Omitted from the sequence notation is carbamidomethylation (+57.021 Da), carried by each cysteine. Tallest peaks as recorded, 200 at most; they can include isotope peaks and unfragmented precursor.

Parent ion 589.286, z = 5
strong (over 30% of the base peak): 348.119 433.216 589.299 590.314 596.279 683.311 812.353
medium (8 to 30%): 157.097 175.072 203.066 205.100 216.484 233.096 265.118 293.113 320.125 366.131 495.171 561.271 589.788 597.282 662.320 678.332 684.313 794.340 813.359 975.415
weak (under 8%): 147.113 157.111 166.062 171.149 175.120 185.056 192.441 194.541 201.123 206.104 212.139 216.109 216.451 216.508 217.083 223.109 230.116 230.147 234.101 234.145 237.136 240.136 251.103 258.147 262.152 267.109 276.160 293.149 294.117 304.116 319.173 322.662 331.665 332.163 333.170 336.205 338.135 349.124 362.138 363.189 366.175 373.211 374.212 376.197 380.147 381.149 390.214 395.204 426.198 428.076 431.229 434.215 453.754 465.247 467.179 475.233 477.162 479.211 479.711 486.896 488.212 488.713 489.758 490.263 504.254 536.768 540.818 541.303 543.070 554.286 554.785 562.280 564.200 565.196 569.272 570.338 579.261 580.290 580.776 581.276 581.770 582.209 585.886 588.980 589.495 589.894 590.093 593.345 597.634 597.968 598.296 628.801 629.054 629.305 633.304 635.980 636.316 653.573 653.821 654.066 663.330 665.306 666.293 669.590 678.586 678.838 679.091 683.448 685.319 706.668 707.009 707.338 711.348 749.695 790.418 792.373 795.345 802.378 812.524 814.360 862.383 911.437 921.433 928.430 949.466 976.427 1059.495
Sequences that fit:
1. TMVVHEKPDDLGRGGNEESTKTGNAGSR, 0.99
PTMs: none
Chemical formula: C118H196N40O46S
Calculated mass: 2941.3948 Da
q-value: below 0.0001
Precursor neutral mass: 2941.394 Da
Residues the ladder does not order: T1-M2, E6-K7, P8-D9, G12-E18, S19-T20
Peak annotations: 175.120 is y1 | 262.152 is y2 | 319.173 is y3 | 390.214 is y4 | 504.254 is y5 | 561.271 is y6 | 662.320 is y7 | 331.665 is y7^2 | 790.418 is y8 | 489.758 is y10^2 | 597.634 is y18^3 | 635.980 is y19^3 | 1059.495 is y21^2 | 706.668 is y21^3 | 792.373 is y23^3 | 233.096 is b2 | 332.163 is b3 | 431.229 is b4 | 633.304 is b11^2 | 322.662 is y7-H2O^2 | 802.378 is y16-NH3^2 | 205.100 is a2 | 585.886 is prec-NH3^5 | 206.104 is a2 isotope | 234.101 is b2 isotope | 490.263 is y10^2 isotope | 597.968 is y18^3 isotope | 636.316 is y19^3 isotope | 663.330 is y7 isotope
Likely co-fragmented peptide: DSYESYGNSR [z=2] - 203.066 is b2 | 366.131 is b3 | 376.197 is y3 | 433.216 is y4 | 495.171 is b4 | 582.209 is b5 | 596.279 is y5 | 683.311 is y6 | 812.353 is y7 | 975.415 is y8

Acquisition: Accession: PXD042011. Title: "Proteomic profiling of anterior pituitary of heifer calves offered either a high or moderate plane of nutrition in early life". Species of origin: Bos taurus. Recorded for this sample: material: anterior pituitary; treatment: high plane of nutrition; time: 21 weeks of age. Digestion: trypsin. Mass spectrometer Q Exactive HF, fragmentation HCD.